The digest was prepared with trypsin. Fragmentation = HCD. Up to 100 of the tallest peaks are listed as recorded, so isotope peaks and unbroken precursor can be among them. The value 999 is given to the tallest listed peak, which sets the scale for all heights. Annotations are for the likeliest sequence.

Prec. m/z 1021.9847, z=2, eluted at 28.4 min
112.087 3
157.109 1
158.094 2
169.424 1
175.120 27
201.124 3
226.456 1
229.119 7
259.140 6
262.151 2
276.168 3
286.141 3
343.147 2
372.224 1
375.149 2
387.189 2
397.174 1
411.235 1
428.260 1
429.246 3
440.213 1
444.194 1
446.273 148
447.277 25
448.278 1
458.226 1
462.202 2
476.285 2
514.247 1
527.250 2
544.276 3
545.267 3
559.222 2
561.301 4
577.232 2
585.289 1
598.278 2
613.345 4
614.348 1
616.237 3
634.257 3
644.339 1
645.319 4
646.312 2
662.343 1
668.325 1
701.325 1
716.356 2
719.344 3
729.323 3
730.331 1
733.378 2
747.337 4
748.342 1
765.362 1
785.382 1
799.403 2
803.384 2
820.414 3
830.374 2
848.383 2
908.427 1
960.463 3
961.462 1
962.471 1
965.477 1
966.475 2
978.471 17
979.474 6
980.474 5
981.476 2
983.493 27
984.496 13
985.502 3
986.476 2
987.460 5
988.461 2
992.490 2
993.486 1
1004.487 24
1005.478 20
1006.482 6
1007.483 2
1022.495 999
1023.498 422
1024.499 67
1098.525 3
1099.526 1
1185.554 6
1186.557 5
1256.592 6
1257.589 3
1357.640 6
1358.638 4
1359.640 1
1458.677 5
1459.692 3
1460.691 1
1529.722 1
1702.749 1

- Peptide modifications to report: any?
  None to report.

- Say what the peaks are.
  983.493 [y9], 175.120 [y1], 984.496 [y9 iso1], 229.119 [b2], 1357.640 [y13], 1185.554 [y11], 1256.592 [y12], 1458.677 [y14], 1186.557 [y11 iso1], 1358.638 [y13 iso1], 613.345 [y5], 985.502 [y9 iso2], 286.141 [int(LGD)], 1459.692 [y14 iso1], 1098.525 [y10], 201.124 [a2], 112.087 [R-NH3 immonium], 1257.589 [y12 iso1], 262.151 [y2], 158.094 [y1-NH3], 476.285 [y4], 966.475 [y9-NH3], 375.149 [int(TASD)], 799.403 [y7], 965.477 [y9-H2O], 514.247 [b5], 1099.526 [y10 iso1], 668.325 [b7-H2O], 1460.691 [y14 iso2], 1529.722 [y15], 1359.640 [y13 iso2], 614.348 [y5 iso1], 585.289 [b6], 765.362 [y15^2+], 157.109 [y1-H2O]

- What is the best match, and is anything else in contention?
  VELGDATTASDPSGEHTISR (99%)

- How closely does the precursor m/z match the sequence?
  Theoretical m/z 1021.9849; mass error -0.2 ppm.

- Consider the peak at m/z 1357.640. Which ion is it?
  For m/z 1357.640, the assignment is y13: the last 13 residues (TASDPSGEHTISR), charge 1+.

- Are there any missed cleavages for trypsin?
  None present.